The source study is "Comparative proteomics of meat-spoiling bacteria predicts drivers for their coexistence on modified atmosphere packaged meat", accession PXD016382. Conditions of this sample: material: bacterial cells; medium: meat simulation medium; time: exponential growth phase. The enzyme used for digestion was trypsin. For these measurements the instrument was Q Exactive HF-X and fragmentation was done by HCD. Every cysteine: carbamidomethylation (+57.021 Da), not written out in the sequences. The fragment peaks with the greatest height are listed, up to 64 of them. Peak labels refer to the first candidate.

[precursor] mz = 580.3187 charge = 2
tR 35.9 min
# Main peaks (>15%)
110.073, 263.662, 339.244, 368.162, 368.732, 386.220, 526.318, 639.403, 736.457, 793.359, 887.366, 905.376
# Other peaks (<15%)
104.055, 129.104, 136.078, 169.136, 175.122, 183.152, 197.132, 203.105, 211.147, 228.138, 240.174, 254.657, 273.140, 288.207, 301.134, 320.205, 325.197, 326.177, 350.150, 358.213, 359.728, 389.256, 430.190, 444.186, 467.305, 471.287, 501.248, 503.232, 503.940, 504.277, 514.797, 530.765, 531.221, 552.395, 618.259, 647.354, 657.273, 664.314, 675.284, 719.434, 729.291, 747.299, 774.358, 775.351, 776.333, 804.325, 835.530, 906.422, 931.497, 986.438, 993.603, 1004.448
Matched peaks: 358.21 is y4, 471.29 is y5, 514.80 is y10++, 104.06 is immonium M
Likeliest peptide: MSNDIKLPGGK (90%)
Mods: none; Calculated mass: 1158.6067 Da; Precursor mass error: +13.9 ppm; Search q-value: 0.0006; Order not fixed by the main ion series: S2-K6, P8-K11